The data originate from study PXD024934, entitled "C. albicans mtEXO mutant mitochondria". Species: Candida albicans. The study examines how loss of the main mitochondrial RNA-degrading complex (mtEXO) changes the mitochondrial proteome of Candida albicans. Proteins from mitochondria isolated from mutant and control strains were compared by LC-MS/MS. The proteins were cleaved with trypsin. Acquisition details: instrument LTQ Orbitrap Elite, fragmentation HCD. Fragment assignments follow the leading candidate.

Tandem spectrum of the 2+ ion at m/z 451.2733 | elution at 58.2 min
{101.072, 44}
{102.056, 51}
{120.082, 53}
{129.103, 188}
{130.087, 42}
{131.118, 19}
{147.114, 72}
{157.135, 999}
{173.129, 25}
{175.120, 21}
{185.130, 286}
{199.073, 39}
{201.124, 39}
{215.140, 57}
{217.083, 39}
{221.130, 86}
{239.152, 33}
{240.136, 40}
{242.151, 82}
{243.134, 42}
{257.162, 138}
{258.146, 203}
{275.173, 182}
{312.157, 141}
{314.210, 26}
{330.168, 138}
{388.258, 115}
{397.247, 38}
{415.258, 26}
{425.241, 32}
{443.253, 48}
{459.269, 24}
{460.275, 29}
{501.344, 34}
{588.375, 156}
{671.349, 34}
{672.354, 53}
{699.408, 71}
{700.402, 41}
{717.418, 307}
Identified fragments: 101.07 imm. Q; 102.06 imm. E; 129.10 y1-H2O; 130.09 y1-NH3; 147.11 y1; 157.14 a2; 173.13 int. SL-CO; 185.13 b2; 199.07 int. ES-H2O; 201.12 int. SL; 215.14 int. LE-CO; 217.08 int. ES; 242.15 int. IQ; 243.13 int. LE; 257.16 y2-H2O; 258.15 y2-NH3; 275.17 y2; 312.16 int. LES-H2O; 314.21 int. SLI; 330.17 int. LES; 388.26 y3; 443.25 int. LESL; 501.34 y4; 588.38 y5; 699.41 y6-H2O; 717.42 y6
Candidate: ALESLIQK 99%
Modified residues: none
Elemental formula: C40H72N10O13
Monoisotopic mass: 900.5280 Da
Precursor mass error: +4.4 ppm
Bonds covered: 6 of 7
Protein's organism: Candida albicans
Observed mass: 900.532 Da